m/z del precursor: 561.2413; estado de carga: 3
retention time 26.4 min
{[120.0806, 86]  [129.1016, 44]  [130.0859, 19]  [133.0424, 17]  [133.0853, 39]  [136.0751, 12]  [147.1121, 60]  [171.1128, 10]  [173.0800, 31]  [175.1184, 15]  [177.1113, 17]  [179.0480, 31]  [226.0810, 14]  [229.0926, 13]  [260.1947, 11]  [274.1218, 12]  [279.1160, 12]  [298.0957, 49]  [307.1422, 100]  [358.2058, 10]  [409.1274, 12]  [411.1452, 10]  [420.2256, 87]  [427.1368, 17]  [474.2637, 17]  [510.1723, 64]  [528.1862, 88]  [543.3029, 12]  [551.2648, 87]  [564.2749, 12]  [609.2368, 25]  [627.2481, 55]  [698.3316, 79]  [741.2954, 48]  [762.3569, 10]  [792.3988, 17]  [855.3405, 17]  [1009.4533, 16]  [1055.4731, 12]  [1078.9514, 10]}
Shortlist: {"HC[Carbamidomethyl]ETVNNEFMLC[Carbamidomethyl]K": "99%"}
Mods: carbamidomethylation on C2 and carbamidomethylation on C12
Formula: C69H108N20O23S3
Monoisotopic mass: 1680.7058 Da
Error: -2.2 ppm
Intensity explained: 76%
Protein match: NADH dehydrogenase [ubiquinone] 1 alpha subcomplex subunit 8 (NEZAVI_LOCUS10602, A0A9P0HGL6)
Taxon: Nezara viridula
Assigned peaks: 147.1121 y1+; 307.1422 y2+; 420.2256 y3+; 551.2648 y4+; 698.3316 y5+; 298.0957 b2+; 427.1368 b3+; 528.1862 b4+; 627.2481 b5+; 741.2954 b6+; 855.3405 b7+; 129.1016 y1-H2O+; 130.0859 y1-NH3+; 409.1274 b3-H2O+; 510.1723 b4-H2O+; 609.2368 b5-H2O+; 229.0926 internal NN; 274.1218 internal LC[Carbamidomethyl]; 279.1160 internal FM; 120.0806 F immonium; 133.0424 C(cam) immonium

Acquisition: The sample was obtained from Nezara viridula. Digest: trypsin. The spectra were recorded on Q Exactive Plus.